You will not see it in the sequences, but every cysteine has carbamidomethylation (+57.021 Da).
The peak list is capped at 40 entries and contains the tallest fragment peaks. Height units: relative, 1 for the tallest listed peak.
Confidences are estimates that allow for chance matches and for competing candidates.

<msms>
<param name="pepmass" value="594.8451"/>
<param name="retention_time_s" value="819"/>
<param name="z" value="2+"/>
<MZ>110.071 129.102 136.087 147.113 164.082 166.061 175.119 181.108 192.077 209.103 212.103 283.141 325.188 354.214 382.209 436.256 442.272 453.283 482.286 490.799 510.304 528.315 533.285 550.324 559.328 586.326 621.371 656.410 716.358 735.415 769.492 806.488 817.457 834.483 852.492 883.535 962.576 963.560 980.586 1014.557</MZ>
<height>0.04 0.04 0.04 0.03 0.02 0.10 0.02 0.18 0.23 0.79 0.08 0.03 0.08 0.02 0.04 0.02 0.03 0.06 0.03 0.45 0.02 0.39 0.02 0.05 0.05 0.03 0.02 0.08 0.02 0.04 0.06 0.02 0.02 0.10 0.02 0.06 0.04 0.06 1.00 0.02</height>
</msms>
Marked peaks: 110.071 -> H immonium, 129.102 -> y1-H2O, 147.113 -> y1, 181.108 -> a2, 209.103 -> b2, 212.103 -> int(PN), 283.141 -> int(PAN), 325.188 -> int(PNL), 382.209 -> int(PANV), 442.272 -> y8^2, 453.283 -> int(PNLK), 482.286 -> y9-NH3^2, 490.799 -> y9^2, 528.315 -> y5, 533.285 -> b5, 559.328 -> y10^2, 621.371 -> int(PNLKPA), 656.410 -> y6, 769.492 -> y7, 883.535 -> y8, 963.560 -> y9-NH3, 980.586 -> y9
First choice: AHPNLKPANVK
Chance of being right: 99%
Other possibilities: -
Mods: none
Monoisotopic mass: 1187.6775 Da
Precursor error: -1.5 ppm
Bond coverage: 7 of 10
From protein: Rhoptry neck protein RON8 (RON8, S8F1T4)
Observed mass: 1187.676 Da
Order not shown by the fragments: P7-V10

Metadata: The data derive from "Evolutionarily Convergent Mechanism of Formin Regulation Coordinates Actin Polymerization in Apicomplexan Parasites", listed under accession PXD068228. In terms of species, the sample is from Toxoplasma gondii ME49. Recorded for this sample: strain: ME49; extract: in-gel tryptic digest. Proteins were cut into peptides with trypsin. The instrument used was Orbitrap Eclipse.